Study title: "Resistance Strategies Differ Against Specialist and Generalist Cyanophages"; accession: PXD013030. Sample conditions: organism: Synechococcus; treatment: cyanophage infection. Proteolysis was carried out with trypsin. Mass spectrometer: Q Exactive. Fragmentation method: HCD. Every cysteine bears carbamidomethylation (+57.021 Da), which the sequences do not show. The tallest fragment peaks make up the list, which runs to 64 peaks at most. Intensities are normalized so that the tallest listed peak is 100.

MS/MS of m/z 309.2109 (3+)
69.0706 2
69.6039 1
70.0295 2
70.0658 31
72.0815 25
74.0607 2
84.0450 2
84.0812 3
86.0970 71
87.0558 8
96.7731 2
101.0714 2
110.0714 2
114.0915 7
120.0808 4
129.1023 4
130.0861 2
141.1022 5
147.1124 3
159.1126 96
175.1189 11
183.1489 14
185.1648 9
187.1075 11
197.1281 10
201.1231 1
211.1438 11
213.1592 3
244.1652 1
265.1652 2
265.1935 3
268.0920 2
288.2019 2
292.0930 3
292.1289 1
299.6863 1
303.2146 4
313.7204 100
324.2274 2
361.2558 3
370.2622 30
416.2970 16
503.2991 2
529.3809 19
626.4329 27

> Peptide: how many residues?
A total of 8 residues.

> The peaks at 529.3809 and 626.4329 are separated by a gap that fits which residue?
Gap 97.0520: proline (P), residue mass 97.0528.

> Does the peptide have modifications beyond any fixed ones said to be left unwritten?
No.

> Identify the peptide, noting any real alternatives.
SVLPLLKR
Conf.: 0.99

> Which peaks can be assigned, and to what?
70.0658: imm. P; 72.0815: imm. V; 84.0812: imm. K-17; 86.0970: imm. L/I; 159.1126: a2; 175.1189: y1; 183.1489: internal LP-28; 185.1648: internal VL-28; 187.1075: b2; 211.1438: internal LP; 213.1592: internal VL; 265.1935: y4^2+; 303.2146: y2; 313.7204: y5^2+; 324.2274: internal LPL; 370.2622: y6^2+; 416.2970: y3; 529.3809: y4; 626.4329: y5

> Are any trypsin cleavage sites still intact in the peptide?
It contains 1, located after K7.

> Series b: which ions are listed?
b2.